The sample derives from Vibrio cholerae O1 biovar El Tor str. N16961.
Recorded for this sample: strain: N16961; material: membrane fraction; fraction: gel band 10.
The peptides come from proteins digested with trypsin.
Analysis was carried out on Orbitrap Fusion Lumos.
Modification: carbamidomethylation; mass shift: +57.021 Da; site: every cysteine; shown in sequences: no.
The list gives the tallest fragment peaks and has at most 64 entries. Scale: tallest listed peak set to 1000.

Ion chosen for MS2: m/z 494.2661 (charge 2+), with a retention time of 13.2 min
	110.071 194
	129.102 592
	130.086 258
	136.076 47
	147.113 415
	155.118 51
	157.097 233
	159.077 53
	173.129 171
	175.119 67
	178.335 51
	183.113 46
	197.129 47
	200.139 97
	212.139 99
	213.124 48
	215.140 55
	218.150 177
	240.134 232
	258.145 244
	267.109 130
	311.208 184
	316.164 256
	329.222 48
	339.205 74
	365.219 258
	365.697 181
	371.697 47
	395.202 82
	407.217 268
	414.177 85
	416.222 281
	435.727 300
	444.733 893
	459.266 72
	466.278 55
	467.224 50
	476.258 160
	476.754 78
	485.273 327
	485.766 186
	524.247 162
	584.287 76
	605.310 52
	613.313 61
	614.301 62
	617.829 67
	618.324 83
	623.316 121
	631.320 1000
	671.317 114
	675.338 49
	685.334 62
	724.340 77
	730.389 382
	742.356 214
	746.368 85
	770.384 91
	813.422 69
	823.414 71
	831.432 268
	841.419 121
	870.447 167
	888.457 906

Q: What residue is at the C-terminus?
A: Lysine, K.

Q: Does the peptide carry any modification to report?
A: Nope.

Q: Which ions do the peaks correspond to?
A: 110.071: imm H, 129.102: a2, 130.086: y1-NH3, 147.113: y1, 157.097: b2, 159.077: GT internal, 200.139: y2-H2O, 218.150: y2, 240.134: b3-H2O, 258.145: b3, 267.109: HE internal, 316.164: y5²⁺, 339.205: b4-H2O, 365.219: y3, 365.697: y6²⁺, 395.202: GTVH internal, 407.217: y7-H2O²⁺, 414.177: HEF internal, 416.222: y7²⁺, 435.727: y8-H2O²⁺, 444.733: y8²⁺, 467.224: TVHE internal, 476.258: b5-H2O, 605.310: b6-H2O, 613.313: y5-H2O, 623.316: b6, 631.320: y5, 730.389: y6, 770.384: b7, 813.422: y7-H2O, 823.414: b8-H2O, 831.432: y7, 841.419: b8, 870.447: y8-H2O, 888.457: y8

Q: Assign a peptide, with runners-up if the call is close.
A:
1. VGTVHEFAK (0.99)

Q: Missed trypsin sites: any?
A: Zero.

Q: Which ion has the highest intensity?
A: m/z 631.320 is identified as y5, representing the last 5 residues (HEFAK), charge 1+.